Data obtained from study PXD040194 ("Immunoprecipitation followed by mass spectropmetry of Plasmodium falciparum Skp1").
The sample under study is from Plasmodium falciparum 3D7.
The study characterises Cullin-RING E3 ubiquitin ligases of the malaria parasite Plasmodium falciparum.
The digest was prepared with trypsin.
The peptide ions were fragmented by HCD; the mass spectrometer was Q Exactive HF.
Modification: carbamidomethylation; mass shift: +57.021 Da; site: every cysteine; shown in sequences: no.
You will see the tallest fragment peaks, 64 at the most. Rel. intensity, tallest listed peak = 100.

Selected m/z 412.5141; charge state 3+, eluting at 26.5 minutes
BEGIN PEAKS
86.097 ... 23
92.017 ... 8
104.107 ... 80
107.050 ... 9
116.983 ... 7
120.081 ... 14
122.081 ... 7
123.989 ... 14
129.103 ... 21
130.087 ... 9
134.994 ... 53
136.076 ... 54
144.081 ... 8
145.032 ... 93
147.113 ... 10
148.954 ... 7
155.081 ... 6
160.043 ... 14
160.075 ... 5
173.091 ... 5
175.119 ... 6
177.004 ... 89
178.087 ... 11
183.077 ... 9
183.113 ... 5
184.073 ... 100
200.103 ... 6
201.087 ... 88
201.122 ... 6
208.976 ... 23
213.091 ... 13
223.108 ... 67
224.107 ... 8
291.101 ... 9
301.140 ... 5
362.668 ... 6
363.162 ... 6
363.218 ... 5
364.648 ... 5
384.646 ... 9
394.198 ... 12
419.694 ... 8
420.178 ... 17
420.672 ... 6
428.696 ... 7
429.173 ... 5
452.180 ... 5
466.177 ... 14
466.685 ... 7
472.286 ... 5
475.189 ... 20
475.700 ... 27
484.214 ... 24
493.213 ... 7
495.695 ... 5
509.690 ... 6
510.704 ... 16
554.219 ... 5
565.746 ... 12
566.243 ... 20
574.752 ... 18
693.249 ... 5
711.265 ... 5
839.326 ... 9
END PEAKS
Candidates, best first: {"SYENFLPEAK, carrying a calcium ion in place of two protons (+37.947 Da) at an undetermined site": 0.30}
Peak labels: 147.113 y1+, 428.696 y7++, 493.213 y8++, 574.752 y9++, 129.103 y1-H2O+, 130.087 y1-NH3+, 201.122 y2-NH3+, 362.668 y6-H2O++, 363.162 y6-NH3++, 419.694 y7-H2O++, 420.178 y7-NH3++, 484.214 y8-H2O++, 565.746 y9-H2O++, 566.243 y9-NH3++, 223.108 a2+, 86.097 imm L/I, 120.081 imm F, 136.076 imm Y